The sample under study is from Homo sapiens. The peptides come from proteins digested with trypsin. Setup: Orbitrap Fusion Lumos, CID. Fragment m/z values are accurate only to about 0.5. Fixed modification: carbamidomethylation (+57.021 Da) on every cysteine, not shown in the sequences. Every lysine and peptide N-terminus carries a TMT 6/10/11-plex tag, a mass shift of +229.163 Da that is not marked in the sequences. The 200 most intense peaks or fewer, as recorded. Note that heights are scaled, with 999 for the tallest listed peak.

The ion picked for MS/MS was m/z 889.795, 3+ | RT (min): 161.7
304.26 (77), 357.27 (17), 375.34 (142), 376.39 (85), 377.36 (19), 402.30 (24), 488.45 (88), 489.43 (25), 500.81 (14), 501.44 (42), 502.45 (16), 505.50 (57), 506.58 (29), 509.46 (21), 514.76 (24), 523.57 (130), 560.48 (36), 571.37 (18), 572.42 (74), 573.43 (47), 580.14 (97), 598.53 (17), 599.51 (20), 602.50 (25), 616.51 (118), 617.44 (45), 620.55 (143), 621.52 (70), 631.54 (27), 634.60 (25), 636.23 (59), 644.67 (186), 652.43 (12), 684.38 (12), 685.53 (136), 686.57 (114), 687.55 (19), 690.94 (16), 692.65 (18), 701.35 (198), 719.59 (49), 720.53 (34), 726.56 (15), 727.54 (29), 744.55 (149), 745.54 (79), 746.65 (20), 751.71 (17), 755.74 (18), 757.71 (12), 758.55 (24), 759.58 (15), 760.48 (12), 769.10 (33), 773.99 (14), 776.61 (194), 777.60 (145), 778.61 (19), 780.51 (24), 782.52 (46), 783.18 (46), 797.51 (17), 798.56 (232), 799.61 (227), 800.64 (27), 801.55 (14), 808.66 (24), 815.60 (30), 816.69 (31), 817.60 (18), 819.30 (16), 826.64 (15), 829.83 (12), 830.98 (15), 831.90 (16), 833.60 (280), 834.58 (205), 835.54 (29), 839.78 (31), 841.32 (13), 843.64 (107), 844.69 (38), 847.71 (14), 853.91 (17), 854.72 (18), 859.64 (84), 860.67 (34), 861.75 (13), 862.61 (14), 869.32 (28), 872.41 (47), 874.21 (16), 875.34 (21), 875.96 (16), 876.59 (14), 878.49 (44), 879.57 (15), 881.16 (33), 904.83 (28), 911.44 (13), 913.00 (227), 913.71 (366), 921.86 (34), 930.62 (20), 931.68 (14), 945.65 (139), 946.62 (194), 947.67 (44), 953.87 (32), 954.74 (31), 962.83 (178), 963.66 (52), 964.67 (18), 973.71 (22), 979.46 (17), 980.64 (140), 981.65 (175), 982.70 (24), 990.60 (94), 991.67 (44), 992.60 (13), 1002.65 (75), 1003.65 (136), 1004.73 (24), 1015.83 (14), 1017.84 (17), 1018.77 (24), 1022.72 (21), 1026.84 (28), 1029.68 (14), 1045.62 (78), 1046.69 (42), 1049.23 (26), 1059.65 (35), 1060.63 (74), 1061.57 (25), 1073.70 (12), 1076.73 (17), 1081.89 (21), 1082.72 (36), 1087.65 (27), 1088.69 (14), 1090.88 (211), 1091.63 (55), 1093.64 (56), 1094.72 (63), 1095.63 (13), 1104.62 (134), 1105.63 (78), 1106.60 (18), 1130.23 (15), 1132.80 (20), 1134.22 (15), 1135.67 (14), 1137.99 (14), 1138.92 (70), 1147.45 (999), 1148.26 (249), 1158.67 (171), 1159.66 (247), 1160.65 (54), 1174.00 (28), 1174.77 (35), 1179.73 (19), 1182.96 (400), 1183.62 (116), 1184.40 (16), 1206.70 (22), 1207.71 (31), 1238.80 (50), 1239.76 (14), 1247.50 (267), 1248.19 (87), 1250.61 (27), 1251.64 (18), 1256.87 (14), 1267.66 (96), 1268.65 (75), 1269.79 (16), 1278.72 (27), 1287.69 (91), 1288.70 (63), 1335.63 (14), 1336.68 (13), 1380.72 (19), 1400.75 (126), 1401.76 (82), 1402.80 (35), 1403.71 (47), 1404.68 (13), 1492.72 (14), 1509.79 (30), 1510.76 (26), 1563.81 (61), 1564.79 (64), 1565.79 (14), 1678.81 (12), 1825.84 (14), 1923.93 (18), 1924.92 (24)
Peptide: SGSVANNWIEIYNFVQQLAER
How sure: very high, 99%
Runners-up: none
Modified residues: only the fixed ones | Chemical formula: C117[13C]4H184N31[15N]O36 | Share of listed intensity explained: 43% | Bond coverage: 16 of 20 | Protein: Anthrax toxin receptor 2 (ANTXR2, P58335)
Assignments: y2 at 304.26 | y3 at 375.34 | y4 at 488.45 | y4 isotope at 489.43 | b8^2+ at 523.57 | b4 at 560.48 | b9^2+ at 580.14 | y5 at 616.51 | y5 isotope at 617.44 | b5 at 631.54 | y10^2+ at 634.60 | b10^2+ at 644.67 | b11^2+ at 701.35 | y6 at 744.55 | b12^2+ at 782.52 | y7 at 843.64 | y7 isotope at 844.69 | b7 at 859.64 | b7 isotope at 860.67 | b14^2+ at 913.00 | b15^2+ at 962.83 | y8 at 990.60 | y8 isotope at 991.67 | b8 at 1045.62 | b8 isotope at 1046.69 | y9-NH3 at 1087.65 | y9-NH3 isotope at 1088.69 | b17^2+ at 1090.88 | y9 at 1104.62 | y9 isotope at 1105.63 | b18^2+ at 1147.45 | b9 at 1158.67 | b19^2+ at 1182.96 | b20^2+ at 1247.50 | y10 at 1267.66 | y10 isotope at 1268.65 | b10 at 1287.69 | b10 isotope at 1288.70 | b11 at 1400.75 | b11 isotope at 1401.76 | y12 at 1509.79 | y12 isotope at 1510.76 | b12 at 1563.81 | b12 isotope at 1564.79